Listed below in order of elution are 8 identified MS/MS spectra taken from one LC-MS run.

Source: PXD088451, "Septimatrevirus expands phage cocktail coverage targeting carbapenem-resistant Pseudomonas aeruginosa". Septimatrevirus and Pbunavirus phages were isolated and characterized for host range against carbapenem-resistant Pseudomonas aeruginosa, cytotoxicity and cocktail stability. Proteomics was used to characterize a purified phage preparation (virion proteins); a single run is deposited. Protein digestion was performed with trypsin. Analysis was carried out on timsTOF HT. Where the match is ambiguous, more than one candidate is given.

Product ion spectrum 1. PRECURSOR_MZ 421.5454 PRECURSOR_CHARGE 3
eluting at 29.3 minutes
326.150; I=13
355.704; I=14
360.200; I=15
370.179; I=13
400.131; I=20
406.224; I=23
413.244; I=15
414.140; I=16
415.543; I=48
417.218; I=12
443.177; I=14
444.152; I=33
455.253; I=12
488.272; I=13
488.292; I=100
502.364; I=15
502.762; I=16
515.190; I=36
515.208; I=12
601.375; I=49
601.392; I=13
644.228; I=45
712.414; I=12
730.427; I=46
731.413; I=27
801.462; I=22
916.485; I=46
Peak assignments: 488.292 is y4; 601.375 is y5; 415.543 is precursor-H2O^3; 916.485 is y8; 730.427 is y6; 644.228 is b6-H2O; 515.190 is b5-H2O; 444.152 is b4-H2O; 801.462 is y7; 360.200 is y3; 712.414 is y6-H2O
Proposed peptides: {"QMSDAELKNAR": "near certain"}
Calculated mass: 1261.6085 Da
Precursor neutral mass: 1261.614 Da

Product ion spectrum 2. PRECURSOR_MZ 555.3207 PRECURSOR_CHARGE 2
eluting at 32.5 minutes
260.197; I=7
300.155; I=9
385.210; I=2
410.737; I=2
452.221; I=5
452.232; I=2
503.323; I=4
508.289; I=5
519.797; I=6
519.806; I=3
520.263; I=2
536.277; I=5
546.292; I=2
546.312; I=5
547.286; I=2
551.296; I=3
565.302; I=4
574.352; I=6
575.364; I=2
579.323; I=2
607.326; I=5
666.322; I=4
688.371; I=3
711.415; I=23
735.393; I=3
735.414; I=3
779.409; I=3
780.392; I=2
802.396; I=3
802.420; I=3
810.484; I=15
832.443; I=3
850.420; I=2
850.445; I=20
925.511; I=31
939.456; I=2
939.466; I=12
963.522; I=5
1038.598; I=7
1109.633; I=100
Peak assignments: 1109.633 is precursor; 925.511 is y8; 711.415 is y6; 850.445 is b8; 810.484 is y7; 300.155 is b3; 1038.598 is y9; 260.197 is y2; 574.352 is y5; 519.797 is y9^2; 536.277 is b5; 963.522 is b9; 508.289 is a5; 546.312 is precursor-H2O^2; 607.326 is b6; 503.323 is y4; 735.414 is b7; 832.443 is b8-H2O; 579.323 is a6
Proposed peptides: {"ALDVHAKDLK": "near certain"}
Calculated mass: 1108.6241 Da
Precursor neutral mass: 1108.627 Da

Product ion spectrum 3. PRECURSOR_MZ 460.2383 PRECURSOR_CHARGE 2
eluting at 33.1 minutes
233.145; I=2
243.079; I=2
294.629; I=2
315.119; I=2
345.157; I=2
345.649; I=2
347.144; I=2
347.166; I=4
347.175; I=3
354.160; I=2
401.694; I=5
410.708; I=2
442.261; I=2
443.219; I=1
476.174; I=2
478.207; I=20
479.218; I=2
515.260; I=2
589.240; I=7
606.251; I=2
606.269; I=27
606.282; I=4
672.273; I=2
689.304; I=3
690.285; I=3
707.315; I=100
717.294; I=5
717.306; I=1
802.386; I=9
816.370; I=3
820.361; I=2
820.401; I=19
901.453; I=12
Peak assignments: 707.315 is y7; 606.269 is y6; 478.207 is y4; 820.401 is y8; 802.386 is y8-H2O; 589.240 is y6-NH3; 401.694 is y8-H2O^2; 690.285 is y7-NH3; 689.304 is y7-H2O; 345.649 is y7-NH3^2; 345.157 is y7-H2O^2; 442.261 is b5; 354.160 is y7^2; 410.708 is y8^2
Proposed peptides: {"VITAGC(cam)GNK": "near certain"}
Calculated mass: 918.4593 Da
Precursor neutral mass: 918.462 Da

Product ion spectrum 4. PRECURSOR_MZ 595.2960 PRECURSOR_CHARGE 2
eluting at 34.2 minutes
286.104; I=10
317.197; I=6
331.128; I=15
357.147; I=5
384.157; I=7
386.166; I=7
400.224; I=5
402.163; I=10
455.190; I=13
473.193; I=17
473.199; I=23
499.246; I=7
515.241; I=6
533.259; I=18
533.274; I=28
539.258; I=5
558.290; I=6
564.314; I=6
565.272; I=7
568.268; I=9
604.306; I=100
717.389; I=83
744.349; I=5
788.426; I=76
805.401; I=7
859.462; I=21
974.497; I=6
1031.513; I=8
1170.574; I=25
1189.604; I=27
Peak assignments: 604.306 is y6; 717.389 is y7; 788.426 is y8; 533.274 is y5; 473.199 is b6; 859.462 is y9; 331.128 is b4; 455.190 is b6-H2O; 402.163 is b5; 568.268 is b7-H2O; 1031.513 is y11; 384.157 is b5-H2O; 974.497 is y10; 317.197 is y3; 744.349 is b9
Proposed peptides: {"ASGDAALASEAAR": "very likely", "ASGDAALAGETAR": "long shot"}
Calculated mass: 1188.5735 Da
Precursor neutral mass: 1188.577 Da

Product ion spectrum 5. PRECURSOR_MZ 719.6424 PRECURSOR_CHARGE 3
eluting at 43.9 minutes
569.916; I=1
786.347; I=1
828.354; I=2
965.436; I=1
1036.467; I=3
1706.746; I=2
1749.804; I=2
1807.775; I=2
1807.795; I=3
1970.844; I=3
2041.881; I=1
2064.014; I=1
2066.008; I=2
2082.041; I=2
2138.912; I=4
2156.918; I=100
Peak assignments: 2156.918 is precursor; 1036.467 is y9; 1807.795 is y16; 1970.844 is y17; 1706.746 is y15; 828.354 is y7; 965.436 is y8; 2041.881 is y18
Proposed peptides: {"DAYTHTVSMDAHGSNMTYR": "very likely"}
Calculated mass: 2155.9051 Da
Precursor neutral mass: 2155.905 Da

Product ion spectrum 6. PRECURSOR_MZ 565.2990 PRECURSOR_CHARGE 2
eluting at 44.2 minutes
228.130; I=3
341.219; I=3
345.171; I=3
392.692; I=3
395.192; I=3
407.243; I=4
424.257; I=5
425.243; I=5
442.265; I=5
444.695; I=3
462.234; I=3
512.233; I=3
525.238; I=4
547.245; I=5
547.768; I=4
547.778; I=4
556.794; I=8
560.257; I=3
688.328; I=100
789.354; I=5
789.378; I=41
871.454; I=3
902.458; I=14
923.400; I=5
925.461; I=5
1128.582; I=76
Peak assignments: 688.328 is y6; 789.378 is y7; 902.458 is y8; 442.265 is b4; 425.243 is b4-NH3; 424.257 is b4-H2O; 395.192 is y7^2; 341.219 is b3; 228.130 is b2; 462.234 is y4
Proposed peptides: {"LNLTPEETGR": "very likely"}
Calculated mass: 1128.5775 Da
Precursor neutral mass: 1128.583 Da

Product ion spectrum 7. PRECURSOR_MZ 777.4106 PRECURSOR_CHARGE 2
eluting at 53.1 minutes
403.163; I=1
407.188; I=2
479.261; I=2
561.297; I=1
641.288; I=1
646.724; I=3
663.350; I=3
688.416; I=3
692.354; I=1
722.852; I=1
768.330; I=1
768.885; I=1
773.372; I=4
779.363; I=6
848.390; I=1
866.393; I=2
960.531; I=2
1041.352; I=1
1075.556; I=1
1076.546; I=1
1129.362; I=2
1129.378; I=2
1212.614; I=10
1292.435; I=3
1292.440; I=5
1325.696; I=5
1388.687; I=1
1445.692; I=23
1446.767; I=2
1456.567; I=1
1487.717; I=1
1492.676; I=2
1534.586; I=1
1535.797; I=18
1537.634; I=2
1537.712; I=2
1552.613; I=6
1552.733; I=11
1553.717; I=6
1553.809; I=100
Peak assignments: 1553.809 is precursor; 1212.614 is y11; 1325.696 is y12; 688.416 is y6; 663.350 is y12^2; 960.531 is y9; 479.261 is b4; 866.393 is b8; 1075.556 is y10; 848.390 is b8-H2O
Proposed peptides: {"EVIHDSGQPFAVVR": "very likely"}
Calculated mass: 1552.7998 Da
Precursor neutral mass: 1552.807 Da

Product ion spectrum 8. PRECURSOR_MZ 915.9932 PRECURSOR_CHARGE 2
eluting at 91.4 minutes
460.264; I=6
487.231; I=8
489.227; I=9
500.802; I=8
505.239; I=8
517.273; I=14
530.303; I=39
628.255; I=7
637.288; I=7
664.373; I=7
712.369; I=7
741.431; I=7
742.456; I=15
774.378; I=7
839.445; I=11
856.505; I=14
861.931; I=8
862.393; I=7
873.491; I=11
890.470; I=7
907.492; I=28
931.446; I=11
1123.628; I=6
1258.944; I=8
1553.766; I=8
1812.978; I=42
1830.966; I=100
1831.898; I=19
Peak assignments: 1830.966 is precursor; 530.303 is y5; 742.456 is y7; 856.505 is y8; 505.239 is b5; 487.231 is b5-H2O; 862.393 is b8
Proposed peptides: {"QASFAIDELNLVANGLR": "very likely"}
Calculated mass: 1829.9636 Da
Precursor neutral mass: 1829.972 Da